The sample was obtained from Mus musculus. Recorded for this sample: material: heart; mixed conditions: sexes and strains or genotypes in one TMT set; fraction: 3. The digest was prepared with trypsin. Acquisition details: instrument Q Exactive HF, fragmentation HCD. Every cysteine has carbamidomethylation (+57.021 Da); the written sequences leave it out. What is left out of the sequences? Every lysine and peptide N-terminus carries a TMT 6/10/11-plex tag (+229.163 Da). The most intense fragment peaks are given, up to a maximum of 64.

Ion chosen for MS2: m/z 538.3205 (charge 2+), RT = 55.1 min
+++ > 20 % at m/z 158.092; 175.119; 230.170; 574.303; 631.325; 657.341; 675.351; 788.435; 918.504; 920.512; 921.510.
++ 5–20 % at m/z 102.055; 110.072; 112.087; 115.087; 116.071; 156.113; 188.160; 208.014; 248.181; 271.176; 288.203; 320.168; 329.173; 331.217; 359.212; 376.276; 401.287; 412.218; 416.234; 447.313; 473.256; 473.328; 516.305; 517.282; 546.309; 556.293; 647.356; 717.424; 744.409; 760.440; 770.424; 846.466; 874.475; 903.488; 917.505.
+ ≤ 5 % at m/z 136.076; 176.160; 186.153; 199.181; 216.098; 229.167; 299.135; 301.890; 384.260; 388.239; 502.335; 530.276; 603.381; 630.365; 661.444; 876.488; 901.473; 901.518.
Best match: ENTTLLR (confident, 99%)
Chemical formula: C43[13C]4H83N12[15N]O15
Protein match: Leiomodin-2 (Lmod2, Q3UHZ5)
Protein's organism: Mus musculus
Assigned peaks: {"y1 +R": 175.119, "y2 +L": 288.203, "y3 +L": 401.287, "y4 +T": 502.335, "y5 +T": 603.381, "y6 +N": 717.424, "b1 +E": 359.212, "b2 +N": 473.256, "b3 +T": 574.303, "b4 +T": 675.351, "b5 +L": 788.435, "b6 +L": 901.518, "y1-NH3": 158.092, "y2-NH3": 271.176, "y3-NH3": 384.260, "b3-H2O": 556.293, "b4-H2O": 657.341, "b5-H2O": 770.424, "a1": 331.217, "a3": 546.309, "a4": 647.356, "a5": 760.440, "int NT": 216.098, "imm(E)": 102.055, "imm(R-NH3)": 112.087, "intact tag": 230.170}